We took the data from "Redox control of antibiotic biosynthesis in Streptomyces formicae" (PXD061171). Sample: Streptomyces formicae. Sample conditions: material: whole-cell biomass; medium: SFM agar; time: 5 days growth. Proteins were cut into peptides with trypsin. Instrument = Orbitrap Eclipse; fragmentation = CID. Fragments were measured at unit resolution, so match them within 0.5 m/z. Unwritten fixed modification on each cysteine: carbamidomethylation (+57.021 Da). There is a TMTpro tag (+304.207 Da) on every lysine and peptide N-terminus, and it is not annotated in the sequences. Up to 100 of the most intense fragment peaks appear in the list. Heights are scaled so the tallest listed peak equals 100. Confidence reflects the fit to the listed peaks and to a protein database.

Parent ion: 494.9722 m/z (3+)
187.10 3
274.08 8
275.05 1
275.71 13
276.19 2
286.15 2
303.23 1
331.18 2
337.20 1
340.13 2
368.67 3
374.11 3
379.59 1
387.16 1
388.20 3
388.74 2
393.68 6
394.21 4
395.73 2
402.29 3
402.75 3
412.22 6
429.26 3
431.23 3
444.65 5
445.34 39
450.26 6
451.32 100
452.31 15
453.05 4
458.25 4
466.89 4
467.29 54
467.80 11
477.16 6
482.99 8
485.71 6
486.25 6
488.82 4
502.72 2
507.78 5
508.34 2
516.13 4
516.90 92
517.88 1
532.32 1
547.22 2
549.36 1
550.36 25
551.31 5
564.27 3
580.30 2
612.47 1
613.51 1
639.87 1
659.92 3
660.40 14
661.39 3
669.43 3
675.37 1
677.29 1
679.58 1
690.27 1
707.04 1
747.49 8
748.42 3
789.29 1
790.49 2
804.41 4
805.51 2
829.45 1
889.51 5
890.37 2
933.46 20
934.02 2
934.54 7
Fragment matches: 275.71 = y2++; 368.67 = y4++; 402.75 = b5++; 412.22 = y5++; 451.32 = y1; 452.31 = y1 M+1; 467.29 = b6++; 516.90 = b7++; 550.36 = y2; 551.31 = y2 M+1; 660.40 = b3; 747.49 = b4; 748.42 = b4 M+1; 804.41 = b5; 805.51 = b5 M+1; 933.46 = b6
Assignment: EILSGEVK, probability 99%
Mass error: -0.2 ppm
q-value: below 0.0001
Protein: Chaperone protein ClpB (clpB, A0A291QCB4)
Location: 836-843
Species: Streptomyces formicae